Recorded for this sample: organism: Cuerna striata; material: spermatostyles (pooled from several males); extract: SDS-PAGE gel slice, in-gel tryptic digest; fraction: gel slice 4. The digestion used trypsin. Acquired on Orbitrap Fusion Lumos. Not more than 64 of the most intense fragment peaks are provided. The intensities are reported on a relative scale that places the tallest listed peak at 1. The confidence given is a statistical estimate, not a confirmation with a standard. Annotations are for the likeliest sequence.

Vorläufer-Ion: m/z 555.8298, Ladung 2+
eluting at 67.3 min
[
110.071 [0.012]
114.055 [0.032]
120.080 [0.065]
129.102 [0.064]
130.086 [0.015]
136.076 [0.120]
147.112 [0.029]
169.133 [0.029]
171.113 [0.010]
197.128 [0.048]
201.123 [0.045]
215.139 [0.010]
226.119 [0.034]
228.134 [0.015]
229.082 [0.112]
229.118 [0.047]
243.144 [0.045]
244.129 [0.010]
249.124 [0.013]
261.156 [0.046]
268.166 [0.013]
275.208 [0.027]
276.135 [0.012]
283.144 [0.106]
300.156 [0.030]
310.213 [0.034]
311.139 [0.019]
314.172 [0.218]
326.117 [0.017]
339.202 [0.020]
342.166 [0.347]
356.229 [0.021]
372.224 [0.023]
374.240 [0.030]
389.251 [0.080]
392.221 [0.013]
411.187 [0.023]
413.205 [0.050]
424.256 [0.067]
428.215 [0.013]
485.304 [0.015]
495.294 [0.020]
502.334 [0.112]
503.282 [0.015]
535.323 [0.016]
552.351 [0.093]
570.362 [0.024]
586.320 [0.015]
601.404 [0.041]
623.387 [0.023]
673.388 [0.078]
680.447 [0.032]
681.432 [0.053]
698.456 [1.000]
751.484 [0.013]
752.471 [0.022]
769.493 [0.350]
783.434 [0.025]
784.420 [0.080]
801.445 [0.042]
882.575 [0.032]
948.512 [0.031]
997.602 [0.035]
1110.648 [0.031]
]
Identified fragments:
147.112	y1 +K
275.208	y2 +K
389.251	y3 +N
502.334	y4 +L
601.404	y5 +V
698.456	y6 +P
769.493	y7 +A
882.575	y8 +L
997.602	y9 +D
114.055	b1 +[Acetyl]-A
229.082	b2 +D
342.166	b3 +L
413.205	b4 +A
129.102	y1-H2O
130.086	y1-NH3
372.224	y3-NH3
485.304	y4-NH3
681.432	y6-NH3
752.471	y7-NH3
314.172	a3
1110.648	prec
169.133	PV-CO internal
197.128	PV internal
201.123	DL-CO internal
228.134	LN internal
229.118	DL internal
243.144	NK internal
268.166	APV internal
300.156	DLA internal
310.213	PVL internal
356.229	LNK internal
424.256	PVLN internal
552.351	PVLNK internal
Best candidate: [Acetyl]-ADLAPVLNKK, high
PTMs: acetylation on the N-terminus
Calculated monoisotopic mass: 1109.6445 Da
Error: +0.5 ppm
Matched intensity: 76%
Backbone bonds with an ion: 9 of 9
From protein: Fatty acid-binding protein, muscle (g.29993, A0A1B6GJK3)
Residues: 2-11
Order not shown by the fragments: none